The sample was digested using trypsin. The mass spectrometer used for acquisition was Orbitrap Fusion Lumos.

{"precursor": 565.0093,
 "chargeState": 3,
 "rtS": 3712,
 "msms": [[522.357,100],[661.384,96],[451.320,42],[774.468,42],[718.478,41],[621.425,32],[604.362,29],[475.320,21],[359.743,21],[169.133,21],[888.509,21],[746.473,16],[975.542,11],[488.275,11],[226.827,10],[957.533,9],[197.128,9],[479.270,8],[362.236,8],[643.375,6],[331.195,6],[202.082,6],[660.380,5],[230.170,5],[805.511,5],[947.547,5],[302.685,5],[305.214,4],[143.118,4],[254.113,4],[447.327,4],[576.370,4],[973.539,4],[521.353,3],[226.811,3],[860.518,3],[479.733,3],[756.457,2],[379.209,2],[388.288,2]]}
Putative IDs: {"[+304.2071]-GLEGINSPVAK[+304.2071]": 0.99}
Calculated mass: 1692.0067 Da
Explained intensity: 88%
Bonds covered: 10 of 10
Measured neutral mass: 1692.006 Da
Fragment assignments: 522.357 y2+, 661.384 b4+, 451.320 y1+, 774.468 b5+, 718.478 y4+, 621.425 y3+, 604.362 b3+, 475.320 b2+, 359.743 y4++, 169.133 internal PV-CO, 888.509 b6+, 746.473 a5+, 975.542 b7+, 957.533 b7-H2O+, 197.128 internal PV, 362.236 b1+, 643.375 b4-H2O+, 202.082 internal NS, 805.511 y5+, 947.547 a7+, 305.214 cleaved tag, 447.327 a2+, 576.370 a3+, 860.518 a6+, 756.457 b5-H2O+